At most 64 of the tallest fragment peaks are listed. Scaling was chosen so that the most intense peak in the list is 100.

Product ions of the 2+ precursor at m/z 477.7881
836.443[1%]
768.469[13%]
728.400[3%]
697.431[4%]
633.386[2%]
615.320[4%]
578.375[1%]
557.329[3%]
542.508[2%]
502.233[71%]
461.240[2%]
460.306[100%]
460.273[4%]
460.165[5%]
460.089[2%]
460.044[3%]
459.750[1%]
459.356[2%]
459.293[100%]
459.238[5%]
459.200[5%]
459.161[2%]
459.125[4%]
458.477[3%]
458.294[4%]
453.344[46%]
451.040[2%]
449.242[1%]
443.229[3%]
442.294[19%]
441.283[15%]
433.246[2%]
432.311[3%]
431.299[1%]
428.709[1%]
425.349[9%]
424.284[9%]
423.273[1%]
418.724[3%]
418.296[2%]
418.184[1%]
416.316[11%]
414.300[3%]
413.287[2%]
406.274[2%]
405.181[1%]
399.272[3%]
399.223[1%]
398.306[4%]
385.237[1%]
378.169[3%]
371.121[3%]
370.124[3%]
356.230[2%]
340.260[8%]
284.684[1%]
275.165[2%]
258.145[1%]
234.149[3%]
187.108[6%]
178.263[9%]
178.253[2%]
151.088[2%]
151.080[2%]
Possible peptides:
1. LLLLPM[Oxidation]APA: 99%
Modified residues: oxidation on M6
Elemental formula: C45H79N9O11S
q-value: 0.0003
Protein: Pituitary adenylate cyclase-activating polypeptide type I receptor (ADCYAP1R1, P41586)
Organism: Homo sapiens
Neutral mass: 953.562 Da
Order not fixed by the main ion series: P8-A9
Explained peaks: 502.233 y5, 453.344 b4, 768.469 b7, 425.349 a4, 340.260 b3, 187.108 y2, 615.320 y6, 697.431 b6, 728.400 y7, 258.145 y3, 405.181 y4

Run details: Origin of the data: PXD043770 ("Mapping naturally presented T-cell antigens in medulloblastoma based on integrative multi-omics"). Sampled organism(s): Homo sapiens. Sample details: material: brain tumor tissue; clinical group: medulloblastoma; extract: HLA class I immunoprecipitation (W6/32). The peptides were analyzed without enzymatic digestion. Spectra were recorded on Orbitrap Fusion Lumos using CID fragmentation.